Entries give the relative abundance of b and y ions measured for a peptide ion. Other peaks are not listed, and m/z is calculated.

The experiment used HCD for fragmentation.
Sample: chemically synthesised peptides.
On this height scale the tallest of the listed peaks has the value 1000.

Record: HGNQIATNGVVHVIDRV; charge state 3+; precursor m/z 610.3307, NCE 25
-----
Peak: 118.086 / 376 y1
Peak: 195.088 / 451 b2
Peak: 274.187 / 266 y2
Peak: 309.131 / 105 b3
Peak: 369.716 / 929 y6^2
Peak: 419.251 / 502 y7^2
Peak: 437.189 / 169 b4
Peak: 447.215 / 729 b9^2
Peak: 496.749 / 216 b10^2
Peak: 502.298 / 786 y4
Peak: 546.283 / 115 b11^2
Peak: 550.273 / 309 b5
Peak: 554.317 / 119 y10^2
Peak: 601.367 / 664 y5
Peak: 604.841 / 156 y11^2
Peak: 614.813 / 889 b12^2
Peak: 621.310 / 205 b6
Peak: 640.359 / 292 y12^2
Peak: 664.347 / 557 b13^2
Peak: 696.902 / 214 y13^2
Peak: 738.426 / 1000 y6
Peak: 760.931 / 145 y14^2
Peak: 778.402 / 325 b15^2
Peak: 817.952 / 438 y15^2
Peak: 837.494 / 599 y7
Peak: 846.463 / 831 y16^2
Peak: 893.422 / 421 b9
Peak: 992.491 / 499 b10
Peak: 1091.559 / 418 b11
Peak: 1107.627 / 141 y10
-----

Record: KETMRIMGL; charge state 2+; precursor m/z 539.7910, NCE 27
-----
Peak: 132.102 / 62 y1
Peak: 189.123 / 83 y2
Peak: 258.145 / 75 b2
Peak: 445.733 / 208 b7^2
Peak: 474.244 / 64 b8^2
Peak: 589.349 / 44 y5
Peak: 720.390 / 109 y6
Peak: 759.418 / 79 b6
Peak: 821.437 / 846 y7
Peak: 890.459 / 55 b7
Peak: 950.480 / 1000 y8
-----

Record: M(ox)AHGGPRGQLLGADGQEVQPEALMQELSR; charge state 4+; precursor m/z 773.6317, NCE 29
-----
Peak: 175.119 / 45 y1
Peak: 219.080 / 8 b2
Peak: 262.151 / 82 y2
Peak: 316.672 / 7 y5^2
Peak: 356.139 / 45 b3
Peak: 375.235 / 50 y3
Peak: 382.192 / 13 y6^2
Peak: 397.873 / 9 b12^3
Peak: 413.160 / 7 b4
Peak: 421.552 / 9 b13^3
Peak: 454.711 / 19 b9^2
Peak: 459.895 / 22 b14^3
Peak: 478.902 / 56 b15^3
Peak: 504.278 / 65 y4
Peak: 511.253 / 71 b10^2
Peak: 521.588 / 20 b16^3
Peak: 564.602 / 167 b17^3
Peak: 567.795 / 200 b11^2
Peak: 587.300 / 508 y10^2
Peak: 596.306 / 110 b12^2
Peak: 597.625 / 19 b18^3
Peak: 631.825 / 169 b13^2
Peak: 632.336 / 274 y5
Peak: 651.330 / 27 y11^2
Peak: 689.338 / 313 b14^2
Peak: 717.849 / 175 b15^2
Peak: 763.377 / 220 y6
Peak: 765.385 / 45 y13^2
Peak: 781.878 / 496 b16^2
Peak: 846.400 / 1000 b17^2
Peak: 876.461 / 129 y7
Peak: 895.934 / 275 b18^2
Peak: 908.416 / 14 b9
Peak: 947.498 / 138 y8
Peak: 959.963 / 255 b19^2
Peak: 1021.500 / 27 b10
Peak: 1076.541 / 48 y9
Peak: 1108.529 / 28 b22^2
Peak: 1134.584 / 29 b11
Peak: 1156.581 / 26 y21^2
Peak: 1165.071 / 14 b23^2
Peak: 1173.593 / 757 y10
Peak: 1262.642 / 12 b13
Peak: 1301.652 / 88 y11
Peak: 1400.720 / 11 y12
-----

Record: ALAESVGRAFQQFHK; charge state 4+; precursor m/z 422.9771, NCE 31
-----
Peak: 147.113 / 185 y1
Peak: 185.128 / 267 b2
Peak: 187.104 / 25 y4^3
Peak: 256.166 / 22 b3
Peak: 284.172 / 148 y2
Peak: 406.556 / 23 y10^3
Peak: 431.240 / 56 y3
Peak: 559.299 / 64 y4
Peak: 559.796 / 256 y9^2
Peak: 565.801 / 71 b11^2
Peak: 609.331 / 169 y10^2
Peak: 652.847 / 1000 y11^2
Peak: 687.357 / 22 y5
Peak: 717.368 / 233 y12^2
Peak: 752.886 / 76 y13^2
Peak: 834.426 / 11 y6
Peak: 905.463 / 15 y7
Peak: 1118.585 / 13 y9
-----

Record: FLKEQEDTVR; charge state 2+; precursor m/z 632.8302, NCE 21
-----
Peak: 175.119 / 46 y1
Peak: 261.160 / 69 b2
Peak: 375.235 / 156 y3
Peak: 490.262 / 75 y4
Peak: 502.754 / 1000 y8^2
Peak: 559.296 / 76 y9^2
Peak: 747.363 / 215 y6
Peak: 876.406 / 449 y7
Peak: 890.425 / 89 b7
Peak: 1004.501 / 239 y8
-----

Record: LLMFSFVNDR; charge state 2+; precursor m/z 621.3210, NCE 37
-----
Peak: 175.119 / 556 y1
Peak: 227.175 / 1000 b2
Peak: 290.146 / 52 y2
Peak: 325.666 / 5 y5^2
Peak: 358.216 / 50 b3
Peak: 404.189 / 140 y3
Peak: 442.717 / 3 y7^2
Peak: 503.257 / 229 y4
Peak: 505.284 / 8 b4
Peak: 650.326 / 296 y5
Peak: 737.358 / 968 y6
Peak: 884.426 / 901 y7
Peak: 1015.467 / 885 y8
Peak: 1128.551 / 99 y9
-----

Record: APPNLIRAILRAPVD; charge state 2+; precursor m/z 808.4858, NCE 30
-----
Peak: 134.045 / 98 y1
Peak: 169.097 / 312 b2
Peak: 330.166 / 290 y3
Peak: 401.203 / 132 y4
Peak: 608.388 / 708 b11^2
Peak: 643.906 / 336 b12^2
Peak: 724.441 / 142 y13^2
Peak: 741.967 / 1000 b14^2
Peak: 772.967 / 149 y14^2
-----

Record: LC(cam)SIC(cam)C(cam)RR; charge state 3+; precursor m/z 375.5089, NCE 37
-----
Peak: 166.114 / 22 y2^2
Peak: 175.119 / 1000 y1
Peak: 246.129 / 125 y3^2
Peak: 274.122 / 83 b2
Peak: 326.144 / 219 y4^2
Peak: 331.220 / 24 y2
Peak: 361.154 / 126 b3
Peak: 382.686 / 176 y5^2
Peak: 426.202 / 698 y6^2
Peak: 491.251 / 45 y3
Peak: 506.218 / 778 y7^2
Peak: 651.281 / 73 y4
-----

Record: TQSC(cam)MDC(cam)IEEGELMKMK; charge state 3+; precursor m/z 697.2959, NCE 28
-----
Peak: 147.113 / 129 y1
Peak: 230.114 / 378 b2
Peak: 278.153 / 70 y2
Peak: 317.146 / 28 b3
Peak: 406.248 / 66 y3
Peak: 483.243 / 22 y8^2
Peak: 537.289 / 32 y4
Peak: 547.765 / 23 y9^2
Peak: 608.217 / 88 b5
Peak: 650.373 / 51 y5
Peak: 684.322 / 62 y11^2
Peak: 741.836 / 80 y12^2
Peak: 779.415 / 19 y6
Peak: 807.356 / 124 y13^2
Peak: 836.437 / 191 y7
Peak: 887.371 / 200 y14^2
Peak: 930.887 / 1000 y15^2
Peak: 965.479 / 143 y8
Peak: 1094.522 / 190 y9
Peak: 1207.606 / 25 y10
Peak: 1367.637 / 29 y11
Peak: 1482.664 / 20 y12
-----

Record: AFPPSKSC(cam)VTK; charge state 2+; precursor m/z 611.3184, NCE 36
-----
Peak: 147.113 / 203 y1
Peak: 219.113 / 46 b2
Peak: 248.160 / 95 y2
Peak: 405.213 / 30 y7^2
Peak: 453.739 / 427 y8^2
Peak: 502.266 / 1000 y9^2
Peak: 507.260 / 46 y4
Peak: 594.292 / 154 y5
Peak: 722.387 / 85 y6
Peak: 809.419 / 169 y7
Peak: 875.408 / 38 b8
Peak: 906.471 / 587 y8
Peak: 1003.524 / 329 y9
-----

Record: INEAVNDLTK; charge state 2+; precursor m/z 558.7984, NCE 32
-----
Peak: 147.113 / 114 y1
Peak: 228.134 / 798 b2
Peak: 248.160 / 283 y2
Peak: 345.195 / 15 y6^2
Peak: 357.177 / 262 b3
Peak: 361.245 / 230 y3
Peak: 380.714 / 4 y7^2
Peak: 428.214 / 57 b4
Peak: 476.271 / 180 y4
Peak: 502.256 / 25 y9^2
Peak: 527.282 / 18 b5
Peak: 590.314 / 772 y5
Peak: 689.383 / 1000 y6
Peak: 756.352 / 22 b7
Peak: 760.420 / 967 y7
Peak: 889.463 / 925 y8
Peak: 970.484 / 4 b9
Peak: 1003.505 / 720 y9
-----

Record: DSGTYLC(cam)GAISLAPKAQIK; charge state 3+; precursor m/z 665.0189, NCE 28
-----
Peak: 147.113 / 69 y1
Peak: 203.066 / 177 b2
Peak: 260.088 / 74 b3
Peak: 260.197 / 36 y2
Peak: 342.724 / 40 y6^2
Peak: 361.135 / 237 b4
Peak: 378.242 / 32 y7^2
Peak: 388.255 / 15 y3
Peak: 459.293 / 28 y4
Peak: 478.300 / 61 y9^2
Peak: 524.199 / 67 b5
Peak: 534.842 / 34 y10^2
Peak: 570.361 / 21 y11^2
Peak: 598.872 / 294 y12^2
Peak: 678.887 / 1000 y13^2
Peak: 684.440 / 289 y6
Peak: 735.429 / 868 y14^2
Peak: 755.477 / 202 y7
Peak: 816.961 / 665 y15^2
Peak: 867.485 / 133 y16^2
Peak: 868.561 / 76 y8
Peak: 895.995 / 201 y17^2
Peak: 955.594 / 246 y9
Peak: 1068.678 / 67 y10
Peak: 1196.736 / 76 y12
Peak: 1356.767 / 21 y13
-----

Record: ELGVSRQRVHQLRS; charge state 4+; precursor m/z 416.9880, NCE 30
-----
Peak: 106.050 / 7 y1
Peak: 188.121 / 1 y3^2
Peak: 252.150 / 2 y4^2
Peak: 262.151 / 8 y2
Peak: 320.680 / 5 y5^2
Peak: 370.214 / 4 y6^2
Peak: 375.235 / 21 y3
Peak: 388.220 / 12 b10^3
Peak: 393.899 / 26 y9^3
Peak: 422.909 / 148 y10^3
Peak: 448.265 / 3 y7^2
Peak: 455.932 / 53 y11^3
Peak: 474.939 / 1000 y12^3
Peak: 503.294 / 29 y4
Peak: 512.294 / 9 y8^2
Peak: 512.634 / 82 y13^3
Peak: 513.296 / 28 b9^2
Peak: 581.826 / 11 b10^2
Peak: 590.344 / 3 y9^2
Peak: 640.353 / 5 y5
Peak: 642.357 / 2 b6
Peak: 739.421 / 3 y6
-----